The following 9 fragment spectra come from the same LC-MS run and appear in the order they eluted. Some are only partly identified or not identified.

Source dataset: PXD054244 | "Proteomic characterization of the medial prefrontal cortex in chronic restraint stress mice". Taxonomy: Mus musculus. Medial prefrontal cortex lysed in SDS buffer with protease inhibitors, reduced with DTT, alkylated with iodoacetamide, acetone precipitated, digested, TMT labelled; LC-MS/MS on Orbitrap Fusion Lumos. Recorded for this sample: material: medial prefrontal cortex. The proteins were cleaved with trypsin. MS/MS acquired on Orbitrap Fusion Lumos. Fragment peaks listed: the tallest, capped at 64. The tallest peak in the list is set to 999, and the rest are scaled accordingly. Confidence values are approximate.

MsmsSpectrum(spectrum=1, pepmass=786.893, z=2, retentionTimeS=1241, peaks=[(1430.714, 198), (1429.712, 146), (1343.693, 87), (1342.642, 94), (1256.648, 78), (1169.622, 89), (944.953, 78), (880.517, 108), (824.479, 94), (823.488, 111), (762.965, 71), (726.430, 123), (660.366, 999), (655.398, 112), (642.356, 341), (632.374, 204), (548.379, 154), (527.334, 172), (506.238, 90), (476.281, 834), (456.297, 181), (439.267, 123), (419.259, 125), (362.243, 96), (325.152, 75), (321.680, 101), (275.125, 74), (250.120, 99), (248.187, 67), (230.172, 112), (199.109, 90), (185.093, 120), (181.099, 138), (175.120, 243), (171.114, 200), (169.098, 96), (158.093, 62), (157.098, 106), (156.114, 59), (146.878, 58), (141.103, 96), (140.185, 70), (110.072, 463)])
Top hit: no peptide assigned
Several fragments fit a peptide of similar m/z: (+304.21)-GGGPSPTSGAPSPSHHSSSGGSSGPAQAPALR [z=4] - y1 175.12, b2 419.26, b3 476.28, y5 527.33, b5 660.37, y7 726.43, y16 1429.71

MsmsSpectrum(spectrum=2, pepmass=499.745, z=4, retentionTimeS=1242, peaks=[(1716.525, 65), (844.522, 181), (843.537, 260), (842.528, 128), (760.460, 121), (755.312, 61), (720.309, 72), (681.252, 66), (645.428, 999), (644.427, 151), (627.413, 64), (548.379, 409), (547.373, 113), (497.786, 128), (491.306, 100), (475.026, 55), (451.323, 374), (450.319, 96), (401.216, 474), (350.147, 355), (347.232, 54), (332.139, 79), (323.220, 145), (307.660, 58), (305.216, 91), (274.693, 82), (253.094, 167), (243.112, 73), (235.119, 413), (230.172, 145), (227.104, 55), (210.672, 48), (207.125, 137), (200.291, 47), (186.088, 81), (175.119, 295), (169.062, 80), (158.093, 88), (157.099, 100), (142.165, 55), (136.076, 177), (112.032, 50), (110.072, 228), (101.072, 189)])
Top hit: not identified

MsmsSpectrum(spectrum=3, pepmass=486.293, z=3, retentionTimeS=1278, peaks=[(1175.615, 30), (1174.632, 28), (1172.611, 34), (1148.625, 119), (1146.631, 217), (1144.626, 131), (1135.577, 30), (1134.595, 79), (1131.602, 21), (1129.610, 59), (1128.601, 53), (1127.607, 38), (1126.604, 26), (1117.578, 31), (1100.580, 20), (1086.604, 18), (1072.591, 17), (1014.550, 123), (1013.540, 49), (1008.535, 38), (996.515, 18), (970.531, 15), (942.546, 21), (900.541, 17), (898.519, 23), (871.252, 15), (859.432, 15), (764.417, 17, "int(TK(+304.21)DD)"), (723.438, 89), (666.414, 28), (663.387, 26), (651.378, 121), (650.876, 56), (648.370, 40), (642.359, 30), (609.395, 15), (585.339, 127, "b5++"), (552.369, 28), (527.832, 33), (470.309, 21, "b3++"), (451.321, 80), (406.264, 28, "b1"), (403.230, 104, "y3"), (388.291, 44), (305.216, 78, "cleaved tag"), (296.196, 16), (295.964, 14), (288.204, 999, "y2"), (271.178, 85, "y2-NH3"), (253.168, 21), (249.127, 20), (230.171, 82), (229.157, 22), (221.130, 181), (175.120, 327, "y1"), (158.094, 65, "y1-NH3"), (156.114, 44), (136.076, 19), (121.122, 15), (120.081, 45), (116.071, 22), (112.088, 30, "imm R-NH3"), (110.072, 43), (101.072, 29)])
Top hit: (+304.21)-TTK(+304.21)DDIR
Confidence: 0.80

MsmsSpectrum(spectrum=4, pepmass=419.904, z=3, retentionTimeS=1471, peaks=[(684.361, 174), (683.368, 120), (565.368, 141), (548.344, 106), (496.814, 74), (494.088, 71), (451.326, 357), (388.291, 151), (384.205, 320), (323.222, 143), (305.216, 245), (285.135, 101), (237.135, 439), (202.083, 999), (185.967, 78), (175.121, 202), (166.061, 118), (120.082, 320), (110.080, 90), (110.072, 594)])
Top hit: unassigned

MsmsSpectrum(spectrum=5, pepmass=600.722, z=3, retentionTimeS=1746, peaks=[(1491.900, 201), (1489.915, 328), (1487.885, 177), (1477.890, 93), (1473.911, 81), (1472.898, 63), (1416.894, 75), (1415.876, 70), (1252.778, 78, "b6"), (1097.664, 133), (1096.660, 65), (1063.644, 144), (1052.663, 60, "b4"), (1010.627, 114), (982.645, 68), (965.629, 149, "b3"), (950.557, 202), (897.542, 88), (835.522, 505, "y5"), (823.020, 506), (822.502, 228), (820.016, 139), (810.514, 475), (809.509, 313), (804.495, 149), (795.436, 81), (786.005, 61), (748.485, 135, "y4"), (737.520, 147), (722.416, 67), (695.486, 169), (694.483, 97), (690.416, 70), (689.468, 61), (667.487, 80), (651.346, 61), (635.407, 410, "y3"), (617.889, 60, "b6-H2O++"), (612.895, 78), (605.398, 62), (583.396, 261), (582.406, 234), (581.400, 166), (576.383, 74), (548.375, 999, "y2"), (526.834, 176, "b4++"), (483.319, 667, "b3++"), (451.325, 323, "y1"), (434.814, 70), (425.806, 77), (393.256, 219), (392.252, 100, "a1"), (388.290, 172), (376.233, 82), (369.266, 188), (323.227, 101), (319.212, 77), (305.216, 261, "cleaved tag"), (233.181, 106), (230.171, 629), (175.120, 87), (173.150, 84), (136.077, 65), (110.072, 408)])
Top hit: (+304.21)-DK(+304.21)ISLSPK(+304.21)
Confidence: 0.70
Also possible: (+304.21)-K(+304.21)DISLSPK(+304.21) 0.10

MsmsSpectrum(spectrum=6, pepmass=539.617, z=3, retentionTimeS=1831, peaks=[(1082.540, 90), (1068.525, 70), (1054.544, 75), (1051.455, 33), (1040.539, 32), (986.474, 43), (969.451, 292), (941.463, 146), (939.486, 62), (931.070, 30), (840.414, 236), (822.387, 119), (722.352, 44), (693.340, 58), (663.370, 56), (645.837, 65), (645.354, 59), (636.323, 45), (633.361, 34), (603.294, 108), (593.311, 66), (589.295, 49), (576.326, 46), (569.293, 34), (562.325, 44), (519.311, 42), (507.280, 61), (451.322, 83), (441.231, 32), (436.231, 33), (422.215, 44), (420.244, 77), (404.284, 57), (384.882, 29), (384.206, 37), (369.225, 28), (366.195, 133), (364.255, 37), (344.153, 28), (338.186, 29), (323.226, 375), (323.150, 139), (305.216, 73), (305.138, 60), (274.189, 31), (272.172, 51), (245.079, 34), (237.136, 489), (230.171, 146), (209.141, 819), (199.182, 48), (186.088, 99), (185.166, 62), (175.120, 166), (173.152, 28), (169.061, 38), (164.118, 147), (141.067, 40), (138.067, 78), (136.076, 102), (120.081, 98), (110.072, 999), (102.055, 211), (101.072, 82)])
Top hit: unidentified

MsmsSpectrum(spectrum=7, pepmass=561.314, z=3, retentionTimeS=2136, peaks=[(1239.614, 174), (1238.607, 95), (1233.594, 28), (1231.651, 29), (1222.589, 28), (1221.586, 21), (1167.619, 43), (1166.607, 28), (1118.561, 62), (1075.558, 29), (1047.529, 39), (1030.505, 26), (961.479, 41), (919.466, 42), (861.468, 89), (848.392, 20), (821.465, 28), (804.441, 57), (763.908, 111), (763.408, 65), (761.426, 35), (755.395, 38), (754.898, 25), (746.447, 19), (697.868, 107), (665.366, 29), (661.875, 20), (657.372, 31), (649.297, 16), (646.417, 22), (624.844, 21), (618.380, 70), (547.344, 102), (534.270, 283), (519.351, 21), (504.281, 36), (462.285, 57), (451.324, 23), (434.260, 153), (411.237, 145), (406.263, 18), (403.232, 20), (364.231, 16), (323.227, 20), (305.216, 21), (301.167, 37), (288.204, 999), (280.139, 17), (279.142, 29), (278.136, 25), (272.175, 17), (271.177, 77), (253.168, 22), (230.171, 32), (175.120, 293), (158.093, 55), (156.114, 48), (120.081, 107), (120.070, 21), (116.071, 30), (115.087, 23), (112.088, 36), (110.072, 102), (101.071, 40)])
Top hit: unidentified

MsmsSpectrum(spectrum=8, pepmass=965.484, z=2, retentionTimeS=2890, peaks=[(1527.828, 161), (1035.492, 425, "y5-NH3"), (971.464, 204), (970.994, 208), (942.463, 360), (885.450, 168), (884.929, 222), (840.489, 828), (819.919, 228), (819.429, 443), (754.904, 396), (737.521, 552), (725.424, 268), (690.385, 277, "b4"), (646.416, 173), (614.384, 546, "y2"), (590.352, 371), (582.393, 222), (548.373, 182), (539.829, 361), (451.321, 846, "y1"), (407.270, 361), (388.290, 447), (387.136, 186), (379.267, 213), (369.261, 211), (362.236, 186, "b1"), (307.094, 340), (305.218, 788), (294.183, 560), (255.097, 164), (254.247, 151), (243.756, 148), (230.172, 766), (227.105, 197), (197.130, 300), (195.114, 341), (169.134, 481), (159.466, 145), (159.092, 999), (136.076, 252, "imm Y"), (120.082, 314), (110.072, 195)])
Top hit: (+304.21)-GVDNSTYC(+57.02)DYK(+304.21)
Confidence: 0.70

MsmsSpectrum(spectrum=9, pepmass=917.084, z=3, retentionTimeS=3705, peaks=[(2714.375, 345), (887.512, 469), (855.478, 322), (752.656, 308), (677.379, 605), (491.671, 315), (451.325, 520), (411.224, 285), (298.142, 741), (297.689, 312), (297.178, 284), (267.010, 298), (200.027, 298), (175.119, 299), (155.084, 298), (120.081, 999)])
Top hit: no reliable match